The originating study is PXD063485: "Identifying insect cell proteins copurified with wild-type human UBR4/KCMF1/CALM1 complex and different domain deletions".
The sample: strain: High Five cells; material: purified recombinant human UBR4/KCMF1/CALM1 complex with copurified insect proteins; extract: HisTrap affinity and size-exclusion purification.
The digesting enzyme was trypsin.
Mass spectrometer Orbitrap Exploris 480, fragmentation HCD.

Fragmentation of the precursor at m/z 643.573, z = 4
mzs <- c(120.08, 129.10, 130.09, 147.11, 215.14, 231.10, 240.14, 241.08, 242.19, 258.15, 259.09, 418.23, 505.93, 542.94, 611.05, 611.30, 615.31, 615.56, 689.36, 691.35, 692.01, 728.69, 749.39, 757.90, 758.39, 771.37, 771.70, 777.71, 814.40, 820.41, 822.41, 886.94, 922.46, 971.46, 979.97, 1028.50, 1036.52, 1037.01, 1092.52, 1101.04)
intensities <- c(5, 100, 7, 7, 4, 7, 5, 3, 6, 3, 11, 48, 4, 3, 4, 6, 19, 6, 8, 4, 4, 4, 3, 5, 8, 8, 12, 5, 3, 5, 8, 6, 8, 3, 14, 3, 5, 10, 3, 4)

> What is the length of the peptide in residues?
21 residues long.

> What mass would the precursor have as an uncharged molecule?
It is 2570.263 Da, since (m/z − 1.00728) × 4 gives that value.

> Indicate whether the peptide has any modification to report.
Negative.

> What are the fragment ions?
y1 at 147.11, y6 at 822.41, y11 2+ at 689.36, y12 2+ at 757.90, y14 2+ at 886.94, y15 2+ at 922.46, y15 3+ at 615.31, y16 2+ at 979.97, y17 2+ at 1036.52, y17 3+ at 691.35, y18 2+ at 1101.04, b2 at 242.19, y1-H2O at 129.10, y1-NH3 at 130.09, y2-NH3 at 258.15, y12-NH3 2+ at 749.39, y16-NH3 2+ at 971.46, y18-NH3 2+ at 1092.52, imm. F at 120.08, y12 2+ M+1 at 758.39

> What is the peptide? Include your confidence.
  IKEEIDAEEHSLNLQRDEFQK: very strong

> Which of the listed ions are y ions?
y1, y6, y11, y12, y14, y15, y16, y17 and y18.

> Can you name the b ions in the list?
b2.

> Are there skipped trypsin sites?
Number missed: 2, directly after K2 and R16.

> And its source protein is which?
Arginine-glutamic acid dipeptide repeats protein (LOC113502148, A0A7E5WF69), residues 516 to 536.